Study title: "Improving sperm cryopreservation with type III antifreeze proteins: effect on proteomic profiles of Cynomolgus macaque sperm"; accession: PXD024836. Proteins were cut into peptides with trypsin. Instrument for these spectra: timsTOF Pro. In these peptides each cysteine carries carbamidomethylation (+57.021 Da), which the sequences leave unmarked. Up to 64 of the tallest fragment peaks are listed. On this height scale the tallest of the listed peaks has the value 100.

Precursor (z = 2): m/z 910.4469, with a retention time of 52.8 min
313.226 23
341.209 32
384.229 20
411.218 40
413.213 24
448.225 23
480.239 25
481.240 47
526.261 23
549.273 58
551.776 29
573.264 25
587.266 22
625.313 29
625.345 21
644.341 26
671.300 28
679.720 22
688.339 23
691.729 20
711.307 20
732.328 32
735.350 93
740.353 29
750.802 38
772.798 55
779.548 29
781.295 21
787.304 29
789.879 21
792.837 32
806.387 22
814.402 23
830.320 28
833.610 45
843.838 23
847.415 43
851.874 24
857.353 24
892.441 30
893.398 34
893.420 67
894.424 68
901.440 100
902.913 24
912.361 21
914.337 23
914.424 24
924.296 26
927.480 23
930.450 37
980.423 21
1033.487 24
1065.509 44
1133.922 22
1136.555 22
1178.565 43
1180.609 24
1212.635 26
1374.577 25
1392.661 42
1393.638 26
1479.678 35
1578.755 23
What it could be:
  QIVSSQNGLSAWTSWR, 99%
Mods: none
Explained intensity: 34%
Cleavages seen: 9 of 15
Precursor neutral mass: 1818.879 Da
Order not fixed by the main ion series: Q1-I2, S5-G8, S14-R16
Fragment ions:
ion	m/z
parent-H2O 2+	901.440
y_5	735.350
y_7 13C	894.424
y_7	893.420
y_4	549.273
y_12	1392.661
b_4-NH3	411.218
y_13	1479.678
y_13 2+	740.353
int. QNGL	413.213
y_14	1578.755
y_3	448.225
b_8	814.402
b_9	927.480
y_6	806.387
y_14 2+	789.879